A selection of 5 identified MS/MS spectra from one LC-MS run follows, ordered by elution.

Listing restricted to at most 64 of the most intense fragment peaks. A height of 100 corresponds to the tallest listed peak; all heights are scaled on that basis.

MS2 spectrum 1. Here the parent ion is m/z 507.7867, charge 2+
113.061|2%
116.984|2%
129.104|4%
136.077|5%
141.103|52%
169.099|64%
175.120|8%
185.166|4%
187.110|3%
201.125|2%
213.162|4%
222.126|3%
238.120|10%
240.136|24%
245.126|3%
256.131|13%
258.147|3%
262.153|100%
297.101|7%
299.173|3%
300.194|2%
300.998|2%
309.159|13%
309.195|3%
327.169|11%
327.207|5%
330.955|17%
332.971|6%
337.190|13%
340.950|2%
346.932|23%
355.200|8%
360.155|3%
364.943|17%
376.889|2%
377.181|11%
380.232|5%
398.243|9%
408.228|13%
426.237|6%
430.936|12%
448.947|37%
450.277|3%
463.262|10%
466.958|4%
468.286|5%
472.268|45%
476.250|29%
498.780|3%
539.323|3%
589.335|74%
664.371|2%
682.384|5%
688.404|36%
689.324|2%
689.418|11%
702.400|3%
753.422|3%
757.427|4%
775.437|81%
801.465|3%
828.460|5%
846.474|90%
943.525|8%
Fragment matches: y1 at 175.120 | y2 at 262.153 | y3 at 377.181 | y4 at 476.250 | y5 at 589.335 | y6 at 688.404 | y7 at 775.437 | y8 at 846.474 | y9 at 943.525 | y9^2 at 472.268 | b2 at 169.099 | b3 at 240.136 | b4 at 327.169 | b5 at 426.237 | b6 at 539.323 | b8 at 753.422 | y2-17 at 245.126 | y3-17 at 360.155 | y7-18 at 757.427 | y8-18 at 828.460 | y9-18^2 at 463.262 | b3-18 at 222.126 | b4-18 at 309.159 | b5-18 at 408.228 | a2 at 141.103 | a4 at 299.173 | a5 at 398.243 | precursor-18^2 at 498.780 | internal VL-28 at 185.166 | internal SV at 187.110 | internal VL at 213.162 | internal PAS-18 at 238.120 | internal PAS at 256.131 | internal ASV at 258.147 | internal SVL at 300.194 | internal PASV at 355.200 | internal PASVL at 468.286
Candidate: APASVLVDSR
Reliability: 99%
Theoretical neutral mass: 1013.5506 Da; Backbone bonds with an ion: 9 of 9; Precursor neutral mass: 1013.559 Da

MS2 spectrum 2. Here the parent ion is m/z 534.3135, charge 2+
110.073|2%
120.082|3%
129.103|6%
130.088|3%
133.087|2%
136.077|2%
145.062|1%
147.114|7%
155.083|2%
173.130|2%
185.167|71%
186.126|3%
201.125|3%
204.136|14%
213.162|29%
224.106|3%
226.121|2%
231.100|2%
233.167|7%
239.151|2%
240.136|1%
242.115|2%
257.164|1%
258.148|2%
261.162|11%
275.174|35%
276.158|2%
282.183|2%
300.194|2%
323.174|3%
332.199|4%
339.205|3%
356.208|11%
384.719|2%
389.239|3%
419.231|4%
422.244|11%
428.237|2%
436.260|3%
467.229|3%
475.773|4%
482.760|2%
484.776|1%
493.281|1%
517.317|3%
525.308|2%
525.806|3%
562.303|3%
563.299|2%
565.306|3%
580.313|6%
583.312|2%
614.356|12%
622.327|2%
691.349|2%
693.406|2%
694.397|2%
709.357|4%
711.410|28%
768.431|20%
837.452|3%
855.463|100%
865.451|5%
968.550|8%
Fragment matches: y1 at 147.114 | y2 at 276.158 | y3 at 389.239 | y5 at 614.356 | y6 at 711.410 | y6^2 at 356.208 | y7 at 768.431 | y7^2 at 384.719 | y8 at 855.463 | y8^2 at 428.237 | y9 at 968.550 | y9^2 at 484.776 | b2 at 213.162 | b3 at 300.194 | y1-18 at 129.103 | y1-17 at 130.088 | y2-18 at 258.148 | y6-18 at 693.406 | y8-18 at 837.452 | y8-18^2 at 419.231 | y9-18^2 at 475.773 | b3-18 at 282.183 | b4-18 at 339.205 | b5-18 at 436.260 | a2 at 185.167 | precursor-18^2 at 525.308 | internal SG at 145.062 | internal GP at 155.083 | internal LS-28 at 173.130 | internal LS at 201.125 | internal SGP-18 at 224.106 | internal PQ at 226.121 | internal SGP at 242.115 | internal PPQ at 323.174 | internal PPQLE at 565.306 | precursor-18^2 iso1 at 525.806
Candidate: VLSGPPQLEK
Reliability: 99%
Theoretical neutral mass: 1066.6023 Da; Backbone bonds with an ion: 8 of 9; Precursor neutral mass: 1066.612 Da

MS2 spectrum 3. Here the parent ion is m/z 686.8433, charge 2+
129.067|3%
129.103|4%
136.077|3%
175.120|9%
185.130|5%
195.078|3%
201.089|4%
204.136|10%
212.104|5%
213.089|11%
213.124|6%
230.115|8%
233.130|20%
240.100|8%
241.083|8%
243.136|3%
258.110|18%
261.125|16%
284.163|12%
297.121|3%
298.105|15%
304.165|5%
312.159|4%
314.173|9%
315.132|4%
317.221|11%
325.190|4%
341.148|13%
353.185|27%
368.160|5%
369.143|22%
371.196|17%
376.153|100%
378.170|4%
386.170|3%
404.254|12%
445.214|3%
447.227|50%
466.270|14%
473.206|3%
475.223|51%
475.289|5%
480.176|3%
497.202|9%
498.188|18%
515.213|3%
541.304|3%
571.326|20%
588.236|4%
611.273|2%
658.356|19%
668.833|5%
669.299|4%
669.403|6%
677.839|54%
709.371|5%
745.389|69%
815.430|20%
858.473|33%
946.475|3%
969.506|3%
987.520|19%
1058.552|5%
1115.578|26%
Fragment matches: y1 at 175.120 | y2 at 304.165 | y5 at 571.326 | y6 at 658.356 | y7 at 745.389 | y8 at 858.473 | y9 at 987.520 | y10 at 1058.552 | y11 at 1115.578 | b2 at 258.110 | b3 at 315.132 | b4 at 386.170 | b5 at 515.213 | y9-18 at 969.506 | b2-18 at 240.100 | b2-17 at 241.083 | b3-18 at 297.121 | b3-17 at 298.105 | b4-18 at 368.160 | b4-17 at 369.143 | b5-18 at 497.202 | b5-17 at 498.188 | b6-17 at 611.273 | a2 at 230.115 | precursor-18^2 at 677.839 | internal GA at 129.067 | internal AE at 201.089 | internal EI at 243.136 | internal AEI at 314.173 | internal GAEI at 371.196
Candidate: QEGAEISSPAVER
Reliability: 99%
Theoretical neutral mass: 1371.6630 Da; Backbone bonds with an ion: 9 of 12; Precursor neutral mass: 1371.672 Da

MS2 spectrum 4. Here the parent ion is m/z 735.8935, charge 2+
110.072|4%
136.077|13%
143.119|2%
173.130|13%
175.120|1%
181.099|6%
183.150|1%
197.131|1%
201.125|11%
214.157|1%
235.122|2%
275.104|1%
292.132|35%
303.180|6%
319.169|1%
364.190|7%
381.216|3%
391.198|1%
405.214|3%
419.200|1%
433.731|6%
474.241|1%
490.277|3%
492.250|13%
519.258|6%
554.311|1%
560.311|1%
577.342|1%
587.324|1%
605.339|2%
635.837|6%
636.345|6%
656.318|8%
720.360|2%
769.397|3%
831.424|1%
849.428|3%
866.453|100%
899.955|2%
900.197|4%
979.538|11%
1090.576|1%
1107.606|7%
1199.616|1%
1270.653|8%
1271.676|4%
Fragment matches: y1 at 175.120 | y2 at 303.180 | y4 at 519.258 | y5 at 656.318 | y6 at 769.397 | y7 at 866.453 | y7^2 at 433.731 | y8 at 979.538 | y8^2 at 490.277 | y9 at 1107.606 | y9^2 at 554.311 | y10 at 1270.653 | y10^2 at 635.837 | b2 at 201.125 | b3 at 364.190 | b4 at 492.250 | b5 at 605.339 | y7-17 at 849.428 | y9-17 at 1090.576 | b4-18 at 474.241 | b5-18 at 587.324 | a2 at 173.130 | a5 at 577.342 | internal YQ at 292.132 | internal VYQ at 391.198 | internal YQI at 405.214 | Imm-H at 110.072 | Imm-Y at 136.077
Candidate: TVYQIPIHSEQR
Reliability: 99%
Theoretical neutral mass: 1469.7627 Da; Backbone bonds with an ion: 9 of 11; Precursor neutral mass: 1469.772 Da

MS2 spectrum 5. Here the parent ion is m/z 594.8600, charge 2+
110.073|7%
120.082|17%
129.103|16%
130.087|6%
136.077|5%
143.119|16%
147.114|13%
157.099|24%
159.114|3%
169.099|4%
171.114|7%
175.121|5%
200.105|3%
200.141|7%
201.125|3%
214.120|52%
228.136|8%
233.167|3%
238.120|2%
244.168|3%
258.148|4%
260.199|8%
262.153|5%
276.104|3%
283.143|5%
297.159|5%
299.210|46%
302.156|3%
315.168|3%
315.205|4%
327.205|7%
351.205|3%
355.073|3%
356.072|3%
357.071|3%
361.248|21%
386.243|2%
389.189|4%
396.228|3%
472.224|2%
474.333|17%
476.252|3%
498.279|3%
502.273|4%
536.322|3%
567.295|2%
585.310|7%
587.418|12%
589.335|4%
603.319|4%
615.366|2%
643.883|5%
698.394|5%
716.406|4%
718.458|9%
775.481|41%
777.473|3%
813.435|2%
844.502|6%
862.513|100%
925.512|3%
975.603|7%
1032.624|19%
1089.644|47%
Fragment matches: y1 at 147.114 | y2 at 260.199 | y3 at 361.248 | y4 at 474.333 | y5 at 587.418 | y6 at 718.458 | y7 at 775.481 | y8 at 862.513 | y9 at 975.603 | y10 at 1032.624 | y11 at 1089.644 | b2 at 157.099 | b3 at 214.120 | b4 at 327.205 | y1-17 at 130.087 | y8-18 at 844.502 | y11-18^2 at 536.322 | b5-18 at 396.228 | a2 at 129.103 | a4 at 299.210 | internal GL-28 at 143.119 | internal GL at 171.114 | internal LS at 201.125 | internal GGL at 228.136 | internal GLS at 258.148 | internal SGM at 276.104 | internal GMI at 302.156 | internal GGLS at 315.168 | internal LSGM at 389.189
Candidate: VGGLSGMILTLK
Reliability: 99%
Theoretical neutral mass: 1187.6948 Da; Backbone bonds with an ion: 11 of 11; Precursor neutral mass: 1187.705 Da

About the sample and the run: Sample source (organism): Homo sapiens. The technique used to fragment the peptides was HCD.